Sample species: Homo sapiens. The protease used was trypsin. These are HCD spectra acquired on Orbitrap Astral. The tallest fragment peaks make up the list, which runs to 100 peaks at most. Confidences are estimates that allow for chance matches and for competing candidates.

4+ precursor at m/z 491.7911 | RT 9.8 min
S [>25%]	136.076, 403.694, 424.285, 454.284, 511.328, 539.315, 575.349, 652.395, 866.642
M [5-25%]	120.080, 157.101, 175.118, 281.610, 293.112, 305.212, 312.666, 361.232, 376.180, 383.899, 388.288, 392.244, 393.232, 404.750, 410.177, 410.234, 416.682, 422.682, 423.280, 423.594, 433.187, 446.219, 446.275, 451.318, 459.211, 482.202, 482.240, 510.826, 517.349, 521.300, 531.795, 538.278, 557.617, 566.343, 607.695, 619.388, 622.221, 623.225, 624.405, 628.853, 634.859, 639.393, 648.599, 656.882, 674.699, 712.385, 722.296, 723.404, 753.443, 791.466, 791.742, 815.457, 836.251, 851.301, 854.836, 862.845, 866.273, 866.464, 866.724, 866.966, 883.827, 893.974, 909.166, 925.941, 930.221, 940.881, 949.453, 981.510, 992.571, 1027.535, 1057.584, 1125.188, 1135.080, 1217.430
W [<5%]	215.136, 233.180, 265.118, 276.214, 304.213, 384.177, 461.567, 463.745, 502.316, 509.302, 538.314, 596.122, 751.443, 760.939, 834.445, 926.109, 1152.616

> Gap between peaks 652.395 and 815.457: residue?
Gap 163.062: tyrosine (Y), residue mass 163.063.

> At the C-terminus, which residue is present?
Arginine (R)

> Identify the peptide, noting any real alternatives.
(tmtpro)-SFLYEIVSNK(tmtpro)R
Chance of being right: 0.99
Next best: none close

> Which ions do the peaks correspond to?
imm. F 120.080
imm. Y 136.076
y1 175.118
YE-CO internal 265.118
YE internal 293.112
y2 2+ 304.213
cleaved tag 305.212
y3 2+ 361.232
y7 3+ 383.899
b1 392.244
y4 2+ 404.750
y5 2+ 454.284
y6-NH3 2+ 502.316
y6 2+ 510.826
b2-H2O 521.300
b2 539.315
y7-H2O 2+ 566.343
y7 2+ 575.349
a3 624.405
b3 652.395
y8 2+ 656.882
y4-NH3 791.466
b4 815.457
b6 1057.584

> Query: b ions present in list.
b1, b2, b3, b4 and b6.